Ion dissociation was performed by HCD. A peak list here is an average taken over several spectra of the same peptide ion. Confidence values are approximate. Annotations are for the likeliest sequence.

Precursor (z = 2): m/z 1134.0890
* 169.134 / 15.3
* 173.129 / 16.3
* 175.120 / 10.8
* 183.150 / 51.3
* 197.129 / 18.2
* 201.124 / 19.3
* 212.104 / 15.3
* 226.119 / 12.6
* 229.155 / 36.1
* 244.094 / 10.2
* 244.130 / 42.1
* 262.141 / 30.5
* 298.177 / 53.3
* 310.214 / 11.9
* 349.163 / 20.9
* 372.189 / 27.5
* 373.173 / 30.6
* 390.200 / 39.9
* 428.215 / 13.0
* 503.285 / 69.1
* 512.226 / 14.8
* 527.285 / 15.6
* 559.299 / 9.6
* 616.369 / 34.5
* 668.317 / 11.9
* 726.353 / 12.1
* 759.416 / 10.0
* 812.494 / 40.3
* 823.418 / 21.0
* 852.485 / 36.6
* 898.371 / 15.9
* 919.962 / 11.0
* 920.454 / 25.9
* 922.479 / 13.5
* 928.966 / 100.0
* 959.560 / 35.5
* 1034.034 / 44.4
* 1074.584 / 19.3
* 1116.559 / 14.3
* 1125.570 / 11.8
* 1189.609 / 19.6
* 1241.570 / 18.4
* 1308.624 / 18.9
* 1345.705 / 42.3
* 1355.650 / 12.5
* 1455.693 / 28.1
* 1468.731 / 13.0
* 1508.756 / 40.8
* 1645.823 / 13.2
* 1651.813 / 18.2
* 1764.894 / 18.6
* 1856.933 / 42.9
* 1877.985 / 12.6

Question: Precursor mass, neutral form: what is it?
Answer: 2266.163 Da; that is (m/z − 1.00728) times 2.

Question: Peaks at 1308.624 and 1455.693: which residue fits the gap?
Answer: The gap equals 147.069 and corresponds to phenylalanine (F), which has a residue mass of 147.068.

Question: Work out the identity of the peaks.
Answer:
- 262.141: y2 +DK
- 390.200: y3 +Q
- 503.285: y4 +I
- 616.369: y5 +I
- 812.494: y7 +PV
- 959.560: y8 +F
- 1074.584: y9 +D
- 1189.609: y10 +D
- 1345.705: y12 +GV
- 1508.756: y13 +Y
- 1645.823: y14 +H
- 823.418: y14++
- 1856.933: y16 +PN
- 928.966: y16++
- 1034.034: y18++ +PI
- 201.124: b2 +SL
- 298.177: b3 +P
- 759.416: b7
- 922.479: b8 +Y
- 1308.624: b12
- 1455.693: b13 +F
- 1651.813: b15 +PV
- 1764.894: b16 +I
- 1877.985: b17 +I
- 244.130: y2-H2O
- 372.189: y3-H2O
- 373.173: y3-NH3
- 919.962: y16-H2O++
- 920.454: y16-NH3++
- 173.129: a2
- 1125.570: parent-NH3++
- 169.134: PV-CO internal
- 197.129: PV internal
- 212.104: PN internal
- 244.094: QD internal
- 310.214: PVI internal
- 349.163: PNH internal
- 512.226: PNHY internal
- 559.299: PIPNH internal
- 668.317: PNHYGV internal

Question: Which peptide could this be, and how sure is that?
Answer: SLPIPNHYGVDDFPVIIQDK, probability 99%

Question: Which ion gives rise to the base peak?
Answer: The peak at m/z 928.966 is y16++: the last 16 residues (PNHYGVDDFPVIIQDK), charge 2+.

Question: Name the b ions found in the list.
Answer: b2, b3, b7, b8, b12, b13, b15, b16 and b17.